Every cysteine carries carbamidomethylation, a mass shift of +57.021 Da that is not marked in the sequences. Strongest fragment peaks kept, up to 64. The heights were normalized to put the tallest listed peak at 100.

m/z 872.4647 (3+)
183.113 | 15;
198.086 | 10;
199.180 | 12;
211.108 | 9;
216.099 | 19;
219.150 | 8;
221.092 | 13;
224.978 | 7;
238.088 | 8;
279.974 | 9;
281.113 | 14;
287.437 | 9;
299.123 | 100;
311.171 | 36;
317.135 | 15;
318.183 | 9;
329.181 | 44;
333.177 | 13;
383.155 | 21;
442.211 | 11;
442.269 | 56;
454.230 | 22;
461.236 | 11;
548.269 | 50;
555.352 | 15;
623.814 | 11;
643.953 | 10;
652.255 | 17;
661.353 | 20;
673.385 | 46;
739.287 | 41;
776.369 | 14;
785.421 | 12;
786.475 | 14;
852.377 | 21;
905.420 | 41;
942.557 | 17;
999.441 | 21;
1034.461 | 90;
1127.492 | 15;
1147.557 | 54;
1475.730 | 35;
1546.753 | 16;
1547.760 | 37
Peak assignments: 198.086 (b2-H2O), 216.099 (b2), 311.171 (b3-H2O), 329.181 (b3), 333.177 (y3), 442.269 (b4), 555.352 (b5), 776.369 (y7), 905.420 (y8), 1034.461 (y9), 1147.557 (y10), 1475.730 (y14), 1546.753 (y15)
Suggested sequence: NTILILTSNVASGALLEENLSEADK
Confidence: high
Molecular formula: C112H191N29O42
Calculated mass: 2614.3701 Da
Intensity explained: 42%
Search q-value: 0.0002
Order taken from the database: N1-T2, L6-V10, S12-L15, N19-E22, A23-K25

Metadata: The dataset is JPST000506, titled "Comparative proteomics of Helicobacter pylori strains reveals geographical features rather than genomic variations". Recorded for this sample: organism: Helicobacter pylori. The proteins underwent trypsin digestion.